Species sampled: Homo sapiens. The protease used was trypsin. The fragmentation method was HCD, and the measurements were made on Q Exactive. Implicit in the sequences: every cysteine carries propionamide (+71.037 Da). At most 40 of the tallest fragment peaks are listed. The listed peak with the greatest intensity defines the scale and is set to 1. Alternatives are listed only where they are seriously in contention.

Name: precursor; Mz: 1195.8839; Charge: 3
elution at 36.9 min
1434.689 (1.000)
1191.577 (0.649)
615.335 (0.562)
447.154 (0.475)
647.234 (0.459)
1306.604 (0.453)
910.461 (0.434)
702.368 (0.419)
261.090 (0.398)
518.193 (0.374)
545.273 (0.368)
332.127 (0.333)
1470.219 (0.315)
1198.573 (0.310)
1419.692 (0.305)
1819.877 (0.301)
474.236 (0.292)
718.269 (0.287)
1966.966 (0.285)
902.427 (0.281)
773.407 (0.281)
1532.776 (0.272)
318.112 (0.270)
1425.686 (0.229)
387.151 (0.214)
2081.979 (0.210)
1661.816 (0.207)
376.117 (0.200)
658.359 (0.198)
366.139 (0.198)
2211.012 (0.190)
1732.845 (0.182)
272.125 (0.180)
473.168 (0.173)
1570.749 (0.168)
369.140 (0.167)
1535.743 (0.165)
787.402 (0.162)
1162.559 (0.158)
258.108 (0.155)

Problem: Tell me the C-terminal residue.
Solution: Lysine (K).

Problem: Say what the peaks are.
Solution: 261.090 (internal-ME), 272.125 (internal-AEA), 318.112 (b3+), 332.127 (internal-MEA), 376.117 (internal-DME), 447.154 (b4+), 474.236 (internal-PTFQ), 518.193 (b5+), 545.273 (internal-PTFQA), 615.335 (y5+), 647.234 (b6+), 658.359 (internal-PTFQAL), 702.368 (y6+), 718.269 (b7+), 773.407 (y7+), 910.461 (y8+), 1162.559 (y21++), 1191.577 (y11+), 1306.604 (y12+), 1419.692 (y13+), 1425.686 (y26-H2O++), 1434.689 (y26++), 1470.219 (y27++), 1532.776 (y14+), 1661.816 (y15+), 1732.845 (y16+), 1819.877 (y17+), 1966.966 (y18+), 2081.979 (y19+), 2211.012 (y20+)

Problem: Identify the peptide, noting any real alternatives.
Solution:
1. ADMEAEAPTFQALEDFSAELIDSGHHASPEIEK - very strong, 99%